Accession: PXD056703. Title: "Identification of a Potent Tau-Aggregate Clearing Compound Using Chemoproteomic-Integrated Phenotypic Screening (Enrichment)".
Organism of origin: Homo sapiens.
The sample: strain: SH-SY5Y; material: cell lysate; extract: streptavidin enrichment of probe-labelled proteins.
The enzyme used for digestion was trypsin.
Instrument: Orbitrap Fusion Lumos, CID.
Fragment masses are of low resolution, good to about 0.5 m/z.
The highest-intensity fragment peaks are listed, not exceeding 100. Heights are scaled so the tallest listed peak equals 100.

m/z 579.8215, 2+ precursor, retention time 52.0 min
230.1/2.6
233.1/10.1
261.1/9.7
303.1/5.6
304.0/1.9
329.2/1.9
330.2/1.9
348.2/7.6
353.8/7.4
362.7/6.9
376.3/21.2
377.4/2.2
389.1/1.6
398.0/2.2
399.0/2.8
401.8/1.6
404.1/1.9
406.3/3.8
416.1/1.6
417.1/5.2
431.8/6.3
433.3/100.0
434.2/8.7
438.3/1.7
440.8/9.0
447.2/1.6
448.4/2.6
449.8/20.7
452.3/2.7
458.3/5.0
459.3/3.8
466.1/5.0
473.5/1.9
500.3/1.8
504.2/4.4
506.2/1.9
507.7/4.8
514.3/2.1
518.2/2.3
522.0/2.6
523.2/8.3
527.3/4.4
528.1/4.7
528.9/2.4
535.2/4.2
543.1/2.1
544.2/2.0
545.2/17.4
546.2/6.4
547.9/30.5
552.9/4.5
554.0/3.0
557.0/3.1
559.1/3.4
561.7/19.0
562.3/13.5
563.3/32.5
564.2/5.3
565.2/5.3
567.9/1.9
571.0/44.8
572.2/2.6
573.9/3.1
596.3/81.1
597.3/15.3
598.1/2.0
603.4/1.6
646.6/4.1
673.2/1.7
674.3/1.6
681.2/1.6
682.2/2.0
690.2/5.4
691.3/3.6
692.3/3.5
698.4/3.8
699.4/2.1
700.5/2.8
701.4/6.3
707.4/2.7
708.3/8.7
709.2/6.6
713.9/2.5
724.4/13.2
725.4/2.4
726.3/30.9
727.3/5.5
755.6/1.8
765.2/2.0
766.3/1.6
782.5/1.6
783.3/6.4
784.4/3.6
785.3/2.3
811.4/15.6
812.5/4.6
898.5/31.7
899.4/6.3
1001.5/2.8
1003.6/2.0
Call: LFSSQYGK[TMT6plex]
Confidence in the match: 99%
Modifications: a TMT 6/10/11-plex tag on K8
Calculated mass: 1157.6284 Da
Intensity explained: 66%
Cleavages seen: 7 of 7
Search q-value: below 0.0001
Measured neutral mass: 1157.628 Da
Peaks accounted for: 433.3 y2 | 596.3 y3 | 571.0 precursor-18^2+ | 563.3 b5 | 898.5 y6 | 726.3 b6 | 376.3 y1 | 449.8 y6^2+ | 545.2 b5-18 | 811.4 y5 | 597.3 y3 iso1 | 724.4 y4 | 233.1 a2 | 261.1 b2 | 440.8 y6-18^2+ | 708.3 b6-18 | 434.2 y2 iso1 | 523.2 y7^2+ | 348.2 b3 | 783.3 b7 | 899.4 y6 iso1 | 727.3 b6 iso1 | 564.2 b5 iso1 | 417.1 b4-18 | 812.5 y5 iso1 | 535.2 a5 | 784.4 b7 iso1 | 707.4 y4-17 | 725.4 y4 iso1 | 377.4 y1 iso1